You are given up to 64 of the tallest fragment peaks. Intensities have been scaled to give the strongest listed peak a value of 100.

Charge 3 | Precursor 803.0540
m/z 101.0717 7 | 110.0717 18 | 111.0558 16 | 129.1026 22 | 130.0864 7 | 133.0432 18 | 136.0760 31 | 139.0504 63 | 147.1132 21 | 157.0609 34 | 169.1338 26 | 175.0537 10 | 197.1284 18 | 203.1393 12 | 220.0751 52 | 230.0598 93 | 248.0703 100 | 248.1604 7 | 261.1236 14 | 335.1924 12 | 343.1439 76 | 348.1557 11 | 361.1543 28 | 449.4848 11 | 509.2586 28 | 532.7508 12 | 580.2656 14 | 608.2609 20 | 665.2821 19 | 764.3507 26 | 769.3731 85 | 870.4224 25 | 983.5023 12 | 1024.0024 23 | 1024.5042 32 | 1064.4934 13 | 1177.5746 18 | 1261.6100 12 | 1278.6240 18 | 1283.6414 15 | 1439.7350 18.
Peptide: C[Carbamidomethyl]SIPVC[Carbamidomethyl]GGHGVTAQLTPYSSSTK (0.99)
Chemical formula: C101H163N29O35S2; Mass error: +3.9 ppm; Bond coverage: 11 of 22; From protein: Prothrombin (F2, F7BFJ1); Position in protein: 182-204; Protein's organism: Equus caballus; Measured neutral mass: 2406.140 Da; Specificity: one end was not made by the enzyme
Labelled peaks:
| m/z | ion |
|---|---|
| 147.11 | y1 |
| 248.16 | y2 |
| 335.19 | y3 |
| 509.26 | y5 |
| 769.37 | y7 |
| 870.42 | y8 |
| 983.50 | y9 |
| 1283.64 | y12 |
| 1439.74 | y14 |
| 1024.00 | y20^2 |
| 248.07 | b2 |
| 361.15 | b3 |
| 129.10 | y1-H2O |
| 130.09 | y1-NH3 |
| 230.06 | b2-H2O |
| 343.14 | b3-H2O |
| 133.04 | a1 |
| 220.08 | a2 |
| 169.13 | internal PV-CO |
| 197.13 | internal PV |
| 261.12 | internal PY |
| 348.16 | internal PYS |
| 608.26 | internal PVC[Carbamidomethyl]GGH |
| 101.07 | imm. Q |
| 110.07 | imm. H |
| 136.08 | imm. Y |
| 1024.50 | y20^2 iso1 |

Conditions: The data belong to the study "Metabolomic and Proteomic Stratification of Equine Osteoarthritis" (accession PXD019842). The sample was taken from Equus caballus. Conditions of this sample: material: synovial fluid; extract: ProteoMiner depleted. The protein sample was treated with trypsin for digestion. Instrument: Q Exactive.